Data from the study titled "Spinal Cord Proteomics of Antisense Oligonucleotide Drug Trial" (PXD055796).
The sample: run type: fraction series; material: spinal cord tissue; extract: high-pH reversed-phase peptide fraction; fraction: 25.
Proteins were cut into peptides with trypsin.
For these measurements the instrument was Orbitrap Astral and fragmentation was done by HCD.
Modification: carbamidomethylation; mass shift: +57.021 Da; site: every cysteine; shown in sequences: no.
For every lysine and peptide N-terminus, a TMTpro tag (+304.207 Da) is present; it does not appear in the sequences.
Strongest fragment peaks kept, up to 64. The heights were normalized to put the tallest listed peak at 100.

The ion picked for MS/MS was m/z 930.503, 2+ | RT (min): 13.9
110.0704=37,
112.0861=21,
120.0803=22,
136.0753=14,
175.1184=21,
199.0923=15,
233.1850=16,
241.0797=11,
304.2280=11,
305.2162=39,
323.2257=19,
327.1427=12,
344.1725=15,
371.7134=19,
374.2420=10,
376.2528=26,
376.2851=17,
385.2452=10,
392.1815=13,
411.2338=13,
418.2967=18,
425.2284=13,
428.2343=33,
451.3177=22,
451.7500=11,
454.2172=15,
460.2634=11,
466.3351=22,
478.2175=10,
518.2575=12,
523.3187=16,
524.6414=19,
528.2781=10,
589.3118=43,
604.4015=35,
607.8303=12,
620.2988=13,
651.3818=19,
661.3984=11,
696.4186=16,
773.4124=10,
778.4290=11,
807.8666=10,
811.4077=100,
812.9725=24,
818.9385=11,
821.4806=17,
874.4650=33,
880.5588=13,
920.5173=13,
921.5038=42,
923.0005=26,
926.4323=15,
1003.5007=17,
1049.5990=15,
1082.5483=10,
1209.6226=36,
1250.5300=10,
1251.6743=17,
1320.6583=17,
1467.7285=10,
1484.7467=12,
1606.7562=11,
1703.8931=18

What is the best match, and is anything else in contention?
- AFQGLLDTYSVWR (0.99)

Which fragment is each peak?
811.4077 is y6 | 305.2162 is whole tag | 1209.6226 is y10 | 376.2528 is b1 | 120.0803 is F immonium | 175.1184 is y1 | 112.0861 is R-17 immonium | 651.3818 is b3 | 1320.6583 is y11-17 | 821.4806 is b5 | 523.3187 is b2 | 926.4323 is y7 | 344.1725 is y2-17 | 1049.5990 is b7 | 136.0753 is Y immonium | 1484.7467 is y12 | 460.2634 is y3 | 1467.7285 is y12-17

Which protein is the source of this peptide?
Nicotinate phosphoribosyltransferase (NAPRT, Q6XQN6), residues 282 to 294.